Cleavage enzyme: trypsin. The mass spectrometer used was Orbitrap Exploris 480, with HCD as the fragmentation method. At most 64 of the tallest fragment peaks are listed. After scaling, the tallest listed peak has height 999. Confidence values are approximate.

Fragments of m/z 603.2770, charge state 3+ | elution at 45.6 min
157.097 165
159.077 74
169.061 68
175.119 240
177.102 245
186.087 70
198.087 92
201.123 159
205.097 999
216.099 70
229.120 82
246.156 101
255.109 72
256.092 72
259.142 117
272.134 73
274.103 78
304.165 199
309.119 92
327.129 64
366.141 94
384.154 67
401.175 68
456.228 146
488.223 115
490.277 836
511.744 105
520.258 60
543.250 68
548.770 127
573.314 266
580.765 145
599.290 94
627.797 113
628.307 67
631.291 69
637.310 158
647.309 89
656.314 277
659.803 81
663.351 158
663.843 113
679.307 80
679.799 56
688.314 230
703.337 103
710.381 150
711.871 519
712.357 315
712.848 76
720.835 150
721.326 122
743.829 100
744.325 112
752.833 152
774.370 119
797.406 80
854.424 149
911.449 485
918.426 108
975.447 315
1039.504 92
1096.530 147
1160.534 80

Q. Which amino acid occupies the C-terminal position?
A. It is arginine (R).

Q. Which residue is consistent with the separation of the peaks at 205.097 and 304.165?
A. The two peaks differ by 99.068; this matches valine (V), residue mass 99.068.

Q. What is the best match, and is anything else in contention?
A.
#1 FGVEGGTGQGGSHM[+15.9949]PFAR: very strong, 99%

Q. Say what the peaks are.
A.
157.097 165 int(GV)
159.077 74 int(GT)
169.061 68 ?
175.119 240 y1+
177.102 245 a2+
186.087 70 int(GQ)
198.087 92 int(GGT-H2O)
201.123 159 int(VE-CO)
205.097 999 b2+
216.099 70 int(GGT)
229.120 82 int(VE)
246.156 101 y2+
255.109 72 ?
256.092 72 ?
259.142 117 ?
272.134 73 ?
274.103 78 ?
304.165 199 b3+
309.119 92 ?
327.129 64 ?
366.141 94 ?
384.154 67 ?
401.175 68 ?
456.228 146 y9-CH4SO++
488.223 115 y9++
490.277 836 y4+
511.744 105 ?
520.258 60 ?
543.250 68 y10-H2O++
548.770 127 y11-CH4SO++
573.314 266 y5-CH4SO+
580.765 145 y11++
599.290 94 y12-CH4SO++
627.797 113 ?
628.307 67 ?
631.291 69 y12++
637.310 158 y5+
647.309 89 ?
656.314 277 y14-CH4SO++
659.803 81 y13++
663.351 158 ?
663.843 113 ?
679.307 80 y14-H2O++
679.799 56 y14-NH3++
688.314 230 y14++
703.337 103 ?
710.381 150 ?
711.871 519 ?
712.357 315 ?
712.848 76 ?
720.835 150 y15-CH4SO++
721.326 122 ?
743.829 100 y15-H2O++
744.325 112 y15-NH3++
752.833 152 y15++
774.370 119 y6+
797.406 80 y7-CH4SO+
854.424 149 y8-CH4SO+
911.449 485 y9-CH4SO+
918.426 108 y8+
975.447 315 y9+
1039.504 92 y10-CH4SO+
1096.530 147 y11-CH4SO+
1160.534 80 y11+

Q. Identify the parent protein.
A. Endoribonuclease L-PSP (Rmet_4773, Q1LDZ1), residues 6 to 23.

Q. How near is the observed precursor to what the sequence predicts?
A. Expected m/z 603.2775; deviation -0.9 ppm.

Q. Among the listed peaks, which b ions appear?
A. b2 and b3.